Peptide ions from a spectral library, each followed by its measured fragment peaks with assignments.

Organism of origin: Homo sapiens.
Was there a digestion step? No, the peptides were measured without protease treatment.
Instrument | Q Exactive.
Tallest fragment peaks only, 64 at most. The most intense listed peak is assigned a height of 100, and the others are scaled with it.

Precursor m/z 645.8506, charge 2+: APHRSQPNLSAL
129.100 8
131.082 6 internal SA-CO
132.102 4 y1
141.102 8 a2
154.352 3
159.077 6 internal SA
169.098 11 b2
203.140 12 y2
212.104 6 internal PN
223.107 3
254.161 6
346.683 6
409.207 8
417.223 14
461.237 4
465.246 6
465.747 10
478.753 6
509.262 6
510.285 11
516.256 6
549.283 7 b5
557.791 8
561.808 10 y10²⁺
566.288 21
573.776 6
605.762 7
614.344 16 y6
617.342 17
623.823 7
628.315 7
637.329 3 parent-NH3²⁺
677.345 54 b6
720.355 21
800.450 19
888.445 90 b8
902.462 33
920.464 16
973.536 45 a9
985.540 9 y9
1001.527 85 b9
1070.543 100 b10-H2O
1088.558 69 b10
1122.615 10 y10
1141.587 43 b11-H2O
1159.579 51 b11
1272.647 20
Confidence: 99%